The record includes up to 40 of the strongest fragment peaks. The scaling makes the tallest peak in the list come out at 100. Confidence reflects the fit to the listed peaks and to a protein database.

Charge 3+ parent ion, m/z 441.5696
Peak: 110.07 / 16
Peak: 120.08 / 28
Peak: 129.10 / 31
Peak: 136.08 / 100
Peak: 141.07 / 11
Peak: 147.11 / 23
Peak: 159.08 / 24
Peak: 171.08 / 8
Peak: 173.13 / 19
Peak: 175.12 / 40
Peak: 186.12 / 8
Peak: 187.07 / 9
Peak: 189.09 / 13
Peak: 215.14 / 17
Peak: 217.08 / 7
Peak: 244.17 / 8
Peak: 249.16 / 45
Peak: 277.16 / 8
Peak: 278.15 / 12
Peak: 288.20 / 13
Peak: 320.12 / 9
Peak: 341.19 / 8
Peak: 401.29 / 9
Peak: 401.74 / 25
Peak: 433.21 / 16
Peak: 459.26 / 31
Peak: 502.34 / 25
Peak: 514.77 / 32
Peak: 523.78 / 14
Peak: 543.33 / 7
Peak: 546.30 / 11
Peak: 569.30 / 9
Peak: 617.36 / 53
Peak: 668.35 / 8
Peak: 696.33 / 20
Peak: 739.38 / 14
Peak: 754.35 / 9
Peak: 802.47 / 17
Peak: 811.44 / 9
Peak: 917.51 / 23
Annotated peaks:
mz,ion
175.12,y1 +R
288.20,y2 +L
401.29,y3 +L
502.34,y4 +T
617.36,y5 +D
802.47,y7 +GK
401.74,y7²⁺
917.51,y8 +N(deam)
459.26,y8²⁺
523.78,y9²⁺ +E
277.16,b2 +YL
514.77,y9-H2O²⁺
249.16,a2
186.12,internal GK
189.09,internal DT-CO
215.14,internal TL
217.08,internal DT
136.08,immonium Y
Interpretation: YLEN(deam)GKDTLLR
Probability: 0.99
Modifications: deamidation on N4
Elemental formula: C58H95N15O20
Monoisotopic mass: 1321.6878 Da
Precursor error: -0.6 ppm
Explained intensity: 61%
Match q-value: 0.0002
Stretches of unproven order: Y1-L2, G5-K6

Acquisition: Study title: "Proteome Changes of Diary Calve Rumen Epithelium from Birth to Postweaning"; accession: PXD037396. Derived from Bos taurus. The study follows how the rumen epithelium of dairy calves changes in protein make-up from birth to after weaning. Male Holstein calves were sampled at day 0, 30, 60 and 90 of age, five per age. Their rumen epithelium was profiled by label-free shotgun proteomics. Sample details: strain: Holstein; material: rumen epithelium. The enzyme used for digestion was trypsin. Setup: Q Exactive HF, HCD.